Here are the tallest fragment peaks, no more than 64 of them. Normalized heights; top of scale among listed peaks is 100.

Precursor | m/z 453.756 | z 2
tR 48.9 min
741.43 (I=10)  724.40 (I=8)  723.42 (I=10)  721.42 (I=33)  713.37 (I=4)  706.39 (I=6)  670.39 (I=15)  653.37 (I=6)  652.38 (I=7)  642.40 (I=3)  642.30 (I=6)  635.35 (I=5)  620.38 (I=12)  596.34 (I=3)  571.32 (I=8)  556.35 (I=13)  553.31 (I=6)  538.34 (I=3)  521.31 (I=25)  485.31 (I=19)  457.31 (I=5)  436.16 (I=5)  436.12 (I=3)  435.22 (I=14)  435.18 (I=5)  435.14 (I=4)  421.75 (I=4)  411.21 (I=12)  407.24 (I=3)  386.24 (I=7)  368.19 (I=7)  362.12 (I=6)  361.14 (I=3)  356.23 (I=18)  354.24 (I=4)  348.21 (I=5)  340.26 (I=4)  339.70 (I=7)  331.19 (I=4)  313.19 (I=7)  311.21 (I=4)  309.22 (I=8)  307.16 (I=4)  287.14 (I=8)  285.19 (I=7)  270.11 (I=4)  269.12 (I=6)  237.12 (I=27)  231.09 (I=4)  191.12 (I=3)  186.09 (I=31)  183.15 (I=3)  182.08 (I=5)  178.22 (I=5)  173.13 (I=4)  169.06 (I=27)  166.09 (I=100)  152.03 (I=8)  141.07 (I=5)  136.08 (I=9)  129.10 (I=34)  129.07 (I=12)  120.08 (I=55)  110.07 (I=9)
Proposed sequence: GQTVKGVAF (99%)
Modifications: none; Intensity explained: 62%; Cleavages seen: 6 of 8; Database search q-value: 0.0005; Protein match: Mannose-P-dolichol utilization defect 1 protein (MPDU1, O75352); Position in protein: 125-133; Organism: Homo sapiens
Identified fragments: 120.08: immonium F, 166.09: y1, 169.06: b2-NH3, 186.09: b2, 237.12: y2, 269.12: b3-H2O, 270.11: b3-NH3, 285.19: internal VKG, 287.14: b3, 356.23: internal KGVA, 368.19: b4-H2O, 386.24: internal TVKG, 521.31: y5, 553.31: b6-H2O, 571.32: b6, 620.38: y6, 642.40: a7, 652.38: b7-H2O, 653.37: b7-NH3, 670.39: b7, 721.42: y7, 723.42: b8-H2O, 724.40: b8-NH3, 741.43: b8

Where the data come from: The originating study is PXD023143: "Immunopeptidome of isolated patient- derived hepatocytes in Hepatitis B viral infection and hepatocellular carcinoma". The material is from Homo sapiens. Sample details: extract: HLA-I bound peptides (immunoprecipitation). Note that the peptides were measured with no protease digestion. Fragment spectra were generated by HCD and measured on Orbitrap Fusion Lumos.